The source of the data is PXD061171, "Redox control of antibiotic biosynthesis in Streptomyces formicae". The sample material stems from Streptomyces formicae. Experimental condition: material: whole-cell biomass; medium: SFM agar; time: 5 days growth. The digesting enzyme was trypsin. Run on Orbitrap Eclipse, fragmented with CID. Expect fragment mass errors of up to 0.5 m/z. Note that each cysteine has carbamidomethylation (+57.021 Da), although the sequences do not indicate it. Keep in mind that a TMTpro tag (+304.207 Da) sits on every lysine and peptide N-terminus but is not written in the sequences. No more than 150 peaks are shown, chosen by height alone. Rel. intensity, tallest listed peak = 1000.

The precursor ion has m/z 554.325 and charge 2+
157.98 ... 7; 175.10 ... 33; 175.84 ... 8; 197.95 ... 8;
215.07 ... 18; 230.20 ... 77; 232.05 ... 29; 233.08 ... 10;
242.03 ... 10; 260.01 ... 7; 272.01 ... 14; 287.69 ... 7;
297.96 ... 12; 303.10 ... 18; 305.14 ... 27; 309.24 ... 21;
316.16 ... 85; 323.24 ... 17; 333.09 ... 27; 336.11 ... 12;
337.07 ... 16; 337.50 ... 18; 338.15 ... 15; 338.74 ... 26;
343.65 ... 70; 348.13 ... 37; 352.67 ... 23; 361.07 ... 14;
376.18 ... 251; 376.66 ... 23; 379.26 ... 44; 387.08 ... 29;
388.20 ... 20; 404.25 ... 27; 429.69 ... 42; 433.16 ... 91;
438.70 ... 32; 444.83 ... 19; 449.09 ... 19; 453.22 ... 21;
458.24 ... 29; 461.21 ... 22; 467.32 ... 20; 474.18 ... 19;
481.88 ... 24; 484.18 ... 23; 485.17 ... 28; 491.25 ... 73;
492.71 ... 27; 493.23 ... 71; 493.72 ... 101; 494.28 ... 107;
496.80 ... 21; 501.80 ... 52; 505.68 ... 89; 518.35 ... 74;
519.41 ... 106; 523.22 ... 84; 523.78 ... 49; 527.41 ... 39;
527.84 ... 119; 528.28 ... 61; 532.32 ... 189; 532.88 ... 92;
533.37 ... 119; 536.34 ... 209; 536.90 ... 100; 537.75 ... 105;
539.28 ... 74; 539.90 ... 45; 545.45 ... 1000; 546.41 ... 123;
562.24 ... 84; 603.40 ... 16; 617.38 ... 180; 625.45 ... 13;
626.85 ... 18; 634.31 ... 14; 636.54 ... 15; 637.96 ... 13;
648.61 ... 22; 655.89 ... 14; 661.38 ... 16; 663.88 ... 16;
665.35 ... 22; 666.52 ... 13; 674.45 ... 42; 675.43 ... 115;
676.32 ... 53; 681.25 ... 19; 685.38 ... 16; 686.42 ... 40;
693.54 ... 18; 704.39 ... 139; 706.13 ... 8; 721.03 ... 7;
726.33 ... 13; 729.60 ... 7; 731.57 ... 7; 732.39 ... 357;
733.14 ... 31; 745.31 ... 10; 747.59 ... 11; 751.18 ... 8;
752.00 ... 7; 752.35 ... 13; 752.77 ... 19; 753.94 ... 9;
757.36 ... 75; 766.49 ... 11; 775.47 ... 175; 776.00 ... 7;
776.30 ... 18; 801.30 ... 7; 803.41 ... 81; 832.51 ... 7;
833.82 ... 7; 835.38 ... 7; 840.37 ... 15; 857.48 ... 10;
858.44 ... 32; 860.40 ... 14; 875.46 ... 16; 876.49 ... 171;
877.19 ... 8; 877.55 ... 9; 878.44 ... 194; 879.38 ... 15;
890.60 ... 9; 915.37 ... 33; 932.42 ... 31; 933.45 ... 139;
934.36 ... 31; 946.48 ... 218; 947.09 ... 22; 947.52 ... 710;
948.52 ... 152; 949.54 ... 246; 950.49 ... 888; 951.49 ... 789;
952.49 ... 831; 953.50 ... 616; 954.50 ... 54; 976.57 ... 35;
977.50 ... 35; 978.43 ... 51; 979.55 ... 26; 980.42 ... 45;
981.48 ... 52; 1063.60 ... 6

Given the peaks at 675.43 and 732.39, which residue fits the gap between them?
Gap 56.96: glycine (G), residue mass 57.02.

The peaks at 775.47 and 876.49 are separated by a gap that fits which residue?
The residue matching the gap of 101.02 is threonine (T), residue mass 101.05.

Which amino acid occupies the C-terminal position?
Arginine, symbol R.

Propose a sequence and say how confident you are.
AGLASATGR - confident

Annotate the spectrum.
y1 175.10 | y2 232.05 | y3-NH3 316.16 | y3 333.09 | b1 376.18 | y4 404.25 | b2 433.16 | y5 491.25 | a3 518.35 | b3-H2O 528.28 | precursor-H2O²⁺ 545.45 | y6 562.24 | b4 617.38 | y7 675.43 | y7 isotope 676.32 | b5-H2O 686.42 | b5 704.39 | y8 732.39 | b6-H2O 757.36 | b6 775.47 | b7-H2O 858.44 | b7 876.49 | b8 933.45 | b8 isotope 934.36

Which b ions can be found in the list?
b1, b2, b4, b5, b6, b7 and b8.

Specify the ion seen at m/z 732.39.
The m/z 732.39 peak is y8, meaning the last 8 residues (GLASATGR), charge 1+.

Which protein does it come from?
Uncharacterized protein (KY5_3497c, A0A291QAL7), residues 903 to 911.

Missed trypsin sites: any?
No missed sites.